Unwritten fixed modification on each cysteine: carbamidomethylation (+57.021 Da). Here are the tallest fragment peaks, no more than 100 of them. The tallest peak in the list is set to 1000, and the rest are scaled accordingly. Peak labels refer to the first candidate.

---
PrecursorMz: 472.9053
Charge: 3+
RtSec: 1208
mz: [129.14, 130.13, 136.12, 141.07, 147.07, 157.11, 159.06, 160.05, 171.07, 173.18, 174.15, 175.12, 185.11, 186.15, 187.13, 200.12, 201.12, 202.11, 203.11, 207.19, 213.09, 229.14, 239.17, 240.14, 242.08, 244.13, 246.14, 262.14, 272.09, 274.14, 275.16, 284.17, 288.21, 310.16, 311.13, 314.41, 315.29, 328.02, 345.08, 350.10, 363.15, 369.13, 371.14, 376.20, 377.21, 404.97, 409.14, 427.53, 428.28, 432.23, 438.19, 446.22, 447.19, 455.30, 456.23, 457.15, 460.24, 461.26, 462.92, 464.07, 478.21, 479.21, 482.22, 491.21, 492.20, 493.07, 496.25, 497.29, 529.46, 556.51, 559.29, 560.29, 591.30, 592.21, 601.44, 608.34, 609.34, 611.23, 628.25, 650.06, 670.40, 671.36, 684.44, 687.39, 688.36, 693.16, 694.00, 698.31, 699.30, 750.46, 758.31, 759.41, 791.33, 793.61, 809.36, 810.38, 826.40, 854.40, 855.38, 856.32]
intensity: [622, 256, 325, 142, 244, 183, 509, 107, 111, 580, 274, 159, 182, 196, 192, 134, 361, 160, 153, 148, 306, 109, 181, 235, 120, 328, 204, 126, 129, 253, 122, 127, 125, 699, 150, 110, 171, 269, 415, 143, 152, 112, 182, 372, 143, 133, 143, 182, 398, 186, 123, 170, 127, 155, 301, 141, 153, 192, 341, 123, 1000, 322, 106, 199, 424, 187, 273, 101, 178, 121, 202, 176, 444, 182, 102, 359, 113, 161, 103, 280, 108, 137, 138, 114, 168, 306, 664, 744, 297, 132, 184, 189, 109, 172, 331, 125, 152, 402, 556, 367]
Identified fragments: y1 (147.07); y2 (310.16); y3 (409.14); y4 (496.25); y5 (611.23); y6 (698.31); y7 (826.40); b2 (200.12); b3 (363.15); b4 (478.21); b5 (591.30); y1-H2O (129.14); b4-H2O (460.24); imm(Y) (136.12); b4 13C (479.21); y4 13C (497.29); b5 13C (592.21); y6 13C (699.30)
Best hit: KAYDLQSDSVYK, 99%
PTMs: none; Molecular formula: C63H97N15O22; Monoisotopic mass: 1415.6933 Da; Matched intensity: 26%; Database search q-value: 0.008; Neutral mass: 1415.694 Da; Residues the ladder does not order: K1-A2

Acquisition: This sample is of Homo sapiens origin. Conditions of this sample: material: skeletal muscle biopsy; clinical group: healthy (no neuromuscular disorder); extract: whole tissue protein lysate, tryptic digest. Cleaved with trypsin. The measurements used Orbitrap Fusion Lumos as the mass spectrometer and HCD for fragmentation. Low-resolution MS/MS; allow 0.5 m/z on fragment masses.